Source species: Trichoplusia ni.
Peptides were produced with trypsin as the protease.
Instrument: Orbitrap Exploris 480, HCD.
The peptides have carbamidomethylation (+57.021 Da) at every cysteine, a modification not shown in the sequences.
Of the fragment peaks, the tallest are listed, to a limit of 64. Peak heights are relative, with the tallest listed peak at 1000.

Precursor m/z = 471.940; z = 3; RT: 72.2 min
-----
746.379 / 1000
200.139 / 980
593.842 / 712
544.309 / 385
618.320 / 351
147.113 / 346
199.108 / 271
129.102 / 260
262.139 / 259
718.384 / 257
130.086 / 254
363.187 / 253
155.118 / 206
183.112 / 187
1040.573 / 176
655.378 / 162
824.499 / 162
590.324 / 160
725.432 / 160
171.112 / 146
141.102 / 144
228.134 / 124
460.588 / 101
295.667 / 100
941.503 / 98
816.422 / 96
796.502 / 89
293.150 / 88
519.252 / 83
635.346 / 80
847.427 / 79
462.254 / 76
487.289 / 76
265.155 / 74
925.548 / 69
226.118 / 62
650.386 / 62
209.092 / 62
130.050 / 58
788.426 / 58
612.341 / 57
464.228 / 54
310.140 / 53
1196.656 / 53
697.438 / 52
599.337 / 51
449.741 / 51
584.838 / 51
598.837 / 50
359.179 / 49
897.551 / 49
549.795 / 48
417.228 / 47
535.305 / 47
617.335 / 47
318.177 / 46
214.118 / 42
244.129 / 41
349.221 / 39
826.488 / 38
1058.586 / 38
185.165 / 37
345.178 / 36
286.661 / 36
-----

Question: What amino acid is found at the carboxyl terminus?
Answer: The residue is lysine (K).

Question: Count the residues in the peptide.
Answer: It has 12 residues.

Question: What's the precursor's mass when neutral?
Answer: First m/z − 1.00728, then × 3: 1412.798 Da.

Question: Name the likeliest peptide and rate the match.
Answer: NIVNLREIVTDK
How sure: 99%

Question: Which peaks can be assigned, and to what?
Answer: 200.14 a2 | 593.84 y10++ | 544.31 y9++ | 147.11 y1 | 129.10 y1-H2O | 262.14 y2 | 130.09 y1-NH3 | 363.19 y3 | 228.13 b2 | 462.25 y4 | 487.29 y8++ | 650.39 y11++ | 584.84 y10-H2O++ | 535.31 y9-H2O++ | 244.13 y2-H2O | 345.18 y3-H2O

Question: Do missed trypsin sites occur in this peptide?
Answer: 1 (after R6).

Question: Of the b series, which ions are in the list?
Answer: b2.

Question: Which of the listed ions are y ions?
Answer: y1, y2, y3, y4, y8, y9, y10 and y11.